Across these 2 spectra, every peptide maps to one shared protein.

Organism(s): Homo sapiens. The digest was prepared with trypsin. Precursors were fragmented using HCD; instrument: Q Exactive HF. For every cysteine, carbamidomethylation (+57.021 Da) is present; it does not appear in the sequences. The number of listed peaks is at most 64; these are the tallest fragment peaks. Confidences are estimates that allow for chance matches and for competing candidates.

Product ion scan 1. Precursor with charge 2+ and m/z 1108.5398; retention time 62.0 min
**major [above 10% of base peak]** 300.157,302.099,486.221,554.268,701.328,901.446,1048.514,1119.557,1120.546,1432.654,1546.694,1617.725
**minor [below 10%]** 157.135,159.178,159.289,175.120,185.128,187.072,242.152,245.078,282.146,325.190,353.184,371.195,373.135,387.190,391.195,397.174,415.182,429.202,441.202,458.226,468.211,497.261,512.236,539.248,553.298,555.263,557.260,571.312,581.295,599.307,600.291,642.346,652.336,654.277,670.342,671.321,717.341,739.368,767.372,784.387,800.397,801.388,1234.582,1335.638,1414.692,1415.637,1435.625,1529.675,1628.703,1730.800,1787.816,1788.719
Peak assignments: y1 (175.12); y3 (391.20); y5 (701.33); y6 (800.40); y7 (901.45); y8 (1048.51); y9 (1119.56); y10 (1234.58); y11 (1335.64); b2 (185.13); b3 (300.16); b4 (429.20); b5 (486.22); b6 (599.31); b7 (670.34); b8 (784.39); b3-H2O (282.15); b5-H2O (468.21); b6-H2O (581.30); b7-H2O (652.34); a2 (157.14); a5 (458.23); a6 (571.31); a7 (642.35); int EG (187.07); int GIA (242.15); int DE (245.08); int DEG (302.10); int EGIA (371.20); int LDEG (415.18)
Interpretation: ALDEGIANPTDAFTVFYSER (almost certain, 99%)

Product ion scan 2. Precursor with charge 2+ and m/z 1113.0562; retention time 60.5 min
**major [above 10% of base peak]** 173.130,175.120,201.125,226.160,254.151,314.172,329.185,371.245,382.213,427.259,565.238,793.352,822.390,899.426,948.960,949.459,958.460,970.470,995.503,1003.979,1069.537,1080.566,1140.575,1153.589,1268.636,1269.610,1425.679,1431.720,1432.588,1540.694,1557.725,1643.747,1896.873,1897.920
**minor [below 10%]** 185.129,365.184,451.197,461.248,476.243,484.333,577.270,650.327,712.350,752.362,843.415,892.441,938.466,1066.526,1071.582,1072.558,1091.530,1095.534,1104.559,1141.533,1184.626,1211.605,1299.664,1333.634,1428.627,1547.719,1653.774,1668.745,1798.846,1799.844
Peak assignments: y1 (175.12); y4 (476.24); y6 (752.36); y7 (899.43); y8 (970.47); y9 (1069.54); y10 (1140.58); y11 (1211.61); y12 (1268.64); y15 (1643.75); y15²⁺ (822.39); y16 (1799.84); y17²⁺ (948.96); b2 (201.13); b3 (329.19); y18-H2O²⁺ (1003.98); a2 (173.13); int QPK(fo) (382.21); y17²⁺ 13C (949.46)
Interpretation: TVQPK(fo)PDYGAAVAFFEETAR (highly likely, 90%)

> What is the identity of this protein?
Aminoacylase-1 (ACY1, Q03154).

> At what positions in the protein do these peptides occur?
TVQPKPDYGAAVAFFEETAR (24-43), ALDEGIANPTDAFTVFYSER (172-191).

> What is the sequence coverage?
They account for 40 of the protein's 408 residues (10%).